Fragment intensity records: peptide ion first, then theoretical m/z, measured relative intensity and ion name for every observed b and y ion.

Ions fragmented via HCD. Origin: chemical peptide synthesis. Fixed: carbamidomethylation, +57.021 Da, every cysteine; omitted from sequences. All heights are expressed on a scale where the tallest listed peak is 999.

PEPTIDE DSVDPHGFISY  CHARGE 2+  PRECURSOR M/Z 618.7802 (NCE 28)
	(269.113,999) (y2)
	(182.081,947) (y1)
	(968.447,682) (b9)
	(820.399,466) (y7)
	(855.363,447) (b8)
	(203.066,244) (b2)
	(935.426,233) (y8)
	(1055.479,226) (b10)
	(723.346,125) (y6)
	(1034.494,100) (y9)
	(651.273,70) (b6)
	(708.295,70) (b7)
	(417.162,65) (b4)
	(517.751,57) (y9(2+))
	(302.135,52) (b3)
	(382.197,23) (y3)
	(586.287,17) (y5)
	(1121.526,16) (y10)

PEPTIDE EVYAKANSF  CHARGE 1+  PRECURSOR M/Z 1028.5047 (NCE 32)
	(392.182,999) (b3)
	(662.351,977) (b6)
	(566.293,958) (y5)
	(463.219,821) (b4)
	(229.118,520) (b2)

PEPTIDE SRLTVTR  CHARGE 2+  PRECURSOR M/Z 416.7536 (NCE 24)
	(589.367,999) (y5)
	(175.119,850) (y1)
	(276.167,364) (y2)
	(476.283,346) (y4)
	(557.341,326) (b5)
	(458.272,282) (b4)
	(244.140,250) (b2)
	(658.388,248) (b6)
	(375.235,135) (y3)
	(373.238,101) (y6(2+))
	(357.224,32) (b3)
	(329.698,29) (b6(2+))